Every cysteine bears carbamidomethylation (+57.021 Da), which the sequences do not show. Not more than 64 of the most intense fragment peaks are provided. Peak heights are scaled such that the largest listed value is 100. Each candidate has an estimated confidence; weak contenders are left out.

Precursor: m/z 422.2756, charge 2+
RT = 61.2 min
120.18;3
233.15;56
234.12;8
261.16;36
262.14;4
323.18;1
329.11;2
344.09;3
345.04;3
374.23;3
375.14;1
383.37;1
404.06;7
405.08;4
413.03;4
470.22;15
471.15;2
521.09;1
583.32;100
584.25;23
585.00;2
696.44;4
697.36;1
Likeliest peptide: FLLFGLK(+6.02)
ID confidence: high
Formula: C38[13C]6H68N8O8
Intensity explained: 85%
Backbone bonds with an ion: 4 of 6
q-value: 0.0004
Precursor neutral mass: 842.537 Da
Stretches of unproven order: G5-K7
Marked peaks: a2 = 233.15, b2 = 261.16, y3 = 323.18, b3 = 374.23, y4 = 470.22, y4 13C = 471.15, y5 = 583.32, y5 13C = 584.25, y6 = 696.44, y6 13C = 697.36

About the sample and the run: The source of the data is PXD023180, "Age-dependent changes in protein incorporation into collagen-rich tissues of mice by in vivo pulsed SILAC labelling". The sample was taken from Mus musculus. Conditions of this sample: treatment: pulsed SILAC heavy lysine diet. The enzyme used for digestion was trypsin. Fragmentation type: CID. MS2 resolution: low (0.5 m/z tolerance).